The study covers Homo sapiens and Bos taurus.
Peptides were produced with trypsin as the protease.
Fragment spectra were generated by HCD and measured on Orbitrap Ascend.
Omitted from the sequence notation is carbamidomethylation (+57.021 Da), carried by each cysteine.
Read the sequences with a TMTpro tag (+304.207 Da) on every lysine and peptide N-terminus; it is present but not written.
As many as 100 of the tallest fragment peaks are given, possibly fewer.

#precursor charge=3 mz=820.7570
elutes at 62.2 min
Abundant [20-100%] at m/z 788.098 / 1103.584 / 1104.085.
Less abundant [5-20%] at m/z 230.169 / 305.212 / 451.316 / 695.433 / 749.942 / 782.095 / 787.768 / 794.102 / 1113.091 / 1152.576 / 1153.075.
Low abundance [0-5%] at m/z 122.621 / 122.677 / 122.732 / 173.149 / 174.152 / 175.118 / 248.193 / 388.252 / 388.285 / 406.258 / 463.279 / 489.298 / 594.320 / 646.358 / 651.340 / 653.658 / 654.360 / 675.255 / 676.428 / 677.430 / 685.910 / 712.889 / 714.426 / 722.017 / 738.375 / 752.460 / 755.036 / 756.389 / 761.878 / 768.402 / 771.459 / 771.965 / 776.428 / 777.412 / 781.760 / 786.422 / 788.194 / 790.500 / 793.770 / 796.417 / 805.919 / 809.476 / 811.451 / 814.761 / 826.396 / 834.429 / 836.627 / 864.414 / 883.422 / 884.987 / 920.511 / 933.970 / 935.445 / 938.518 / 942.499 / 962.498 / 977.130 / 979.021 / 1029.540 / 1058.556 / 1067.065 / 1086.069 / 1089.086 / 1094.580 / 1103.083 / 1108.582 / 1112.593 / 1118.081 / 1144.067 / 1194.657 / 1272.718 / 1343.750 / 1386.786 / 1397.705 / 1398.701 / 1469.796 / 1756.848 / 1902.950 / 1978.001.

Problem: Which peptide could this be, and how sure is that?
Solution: TGMGSGS(+79.97)AGKEGGPFK
Reliability: very likely
Competing matches: TGMGS(+79.97)GSAGKEGGPFK, long shot
Same sequence; the site is what is uncertain.

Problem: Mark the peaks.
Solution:
tag ion: 305.212
b1: 406.258
y1: 451.316
b2: 463.279
b3: 594.320
b4: 651.340
y3-18: 677.430
y7(2+): 685.910
y3: 695.433
b10-98(2+): 712.889
y8(2+): 714.426
b5: 738.375
y9(2+): 749.942
y4: 752.460
b10(2+): 761.878
b11-98(2+): 777.412
precursor-98(3+): 788.098
b12-98(2+): 805.919
y5: 809.476
precursor-18(3+): 814.761
b11(2+): 826.396
b13-98(2+): 834.429
b7-98: 864.414
b13(2+): 883.422
y13-98(2+): 884.987
y6-18: 920.511
y13(2+): 933.970
b8-98: 935.445
y6: 938.518
y15-98(2+): 979.021